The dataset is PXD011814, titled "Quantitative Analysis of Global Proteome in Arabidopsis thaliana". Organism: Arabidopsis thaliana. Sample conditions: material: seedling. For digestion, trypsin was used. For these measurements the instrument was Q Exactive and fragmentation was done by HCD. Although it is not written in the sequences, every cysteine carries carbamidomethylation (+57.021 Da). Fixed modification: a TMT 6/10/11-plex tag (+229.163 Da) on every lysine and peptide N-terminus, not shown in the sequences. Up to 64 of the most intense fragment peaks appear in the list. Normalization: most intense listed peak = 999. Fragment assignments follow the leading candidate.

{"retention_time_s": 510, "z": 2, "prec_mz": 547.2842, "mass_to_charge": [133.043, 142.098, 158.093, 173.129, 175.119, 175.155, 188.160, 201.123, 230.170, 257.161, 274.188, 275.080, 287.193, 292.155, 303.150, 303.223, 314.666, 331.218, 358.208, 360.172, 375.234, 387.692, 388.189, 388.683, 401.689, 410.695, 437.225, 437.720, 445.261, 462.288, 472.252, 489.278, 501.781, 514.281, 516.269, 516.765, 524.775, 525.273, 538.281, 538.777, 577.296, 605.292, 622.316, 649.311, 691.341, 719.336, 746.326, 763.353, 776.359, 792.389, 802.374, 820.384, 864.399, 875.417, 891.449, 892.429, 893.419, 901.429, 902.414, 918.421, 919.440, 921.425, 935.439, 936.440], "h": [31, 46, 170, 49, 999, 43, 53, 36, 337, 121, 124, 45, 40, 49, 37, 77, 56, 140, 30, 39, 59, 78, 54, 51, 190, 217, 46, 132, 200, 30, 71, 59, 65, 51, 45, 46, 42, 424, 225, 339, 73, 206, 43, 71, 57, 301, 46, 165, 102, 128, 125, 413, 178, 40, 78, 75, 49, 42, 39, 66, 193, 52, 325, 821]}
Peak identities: 133.043 imm. C(cam), 158.093 y1-NH3, 173.129 TV-CO internal, 175.119 y1, 201.123 TV internal, 230.170 cleaved tag, 257.161 y2-NH3, 274.188 y2, 275.080 NC internal, 303.223 a1, 331.218 b1, 358.208 y3-NH3, 375.234 y3, 445.261 b2, 472.252 y4-NH3, 489.278 y4, 538.281 p-H2O 2+, 538.777 p-NH3 2+, 577.296 a3, 605.292 b3, 649.311 y5, 691.341 a4, 719.336 b4, 746.326 y6-NH3, 763.353 y6, 792.389 a5, 802.374 b5-H2O, 820.384 b5
Best hit: TNCNTVR [confident, 99%]
Mass error: -0.9 ppm | Matched intensity: 54% | Cleavages seen: 6 of 6 | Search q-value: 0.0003 | Measured neutral mass: 1092.554 Da | Order not shown by the fragments: none